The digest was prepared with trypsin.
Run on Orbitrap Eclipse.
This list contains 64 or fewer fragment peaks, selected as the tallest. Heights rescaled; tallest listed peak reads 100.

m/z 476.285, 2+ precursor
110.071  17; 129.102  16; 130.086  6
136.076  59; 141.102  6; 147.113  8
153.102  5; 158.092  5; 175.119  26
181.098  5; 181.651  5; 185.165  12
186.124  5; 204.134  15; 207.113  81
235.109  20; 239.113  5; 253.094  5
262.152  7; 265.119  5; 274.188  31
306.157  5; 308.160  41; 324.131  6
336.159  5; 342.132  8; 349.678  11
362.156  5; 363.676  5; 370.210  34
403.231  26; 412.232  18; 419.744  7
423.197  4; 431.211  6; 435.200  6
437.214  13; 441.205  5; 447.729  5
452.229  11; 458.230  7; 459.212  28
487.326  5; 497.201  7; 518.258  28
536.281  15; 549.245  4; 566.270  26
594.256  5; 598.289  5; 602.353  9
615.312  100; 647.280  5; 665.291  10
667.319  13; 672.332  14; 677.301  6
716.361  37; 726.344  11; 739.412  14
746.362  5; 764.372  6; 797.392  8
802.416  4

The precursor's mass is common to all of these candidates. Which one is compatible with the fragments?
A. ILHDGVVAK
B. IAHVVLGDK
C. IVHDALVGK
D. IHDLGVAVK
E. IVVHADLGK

Which one? C, IVHDALVGK.

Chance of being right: 0.99
Ion assignments:
ion	m/z
imm H	110.071
y1-H2O	129.102
y1-NH3	130.086
y1	147.113
a2	185.165
y2-H2O	186.124
y2	204.134
y7++	370.210
b8++	403.231
y8++	419.744
y5	487.326
b5	536.281
y6	602.353
y7	739.412
Probably mixed in: AYTPDEVR, charge 2, m/z 475.73; its peaks: y1 175.119, b2 235.109, y2 274.188, b3 336.159, y4 518.258, y5 615.312, y6 716.361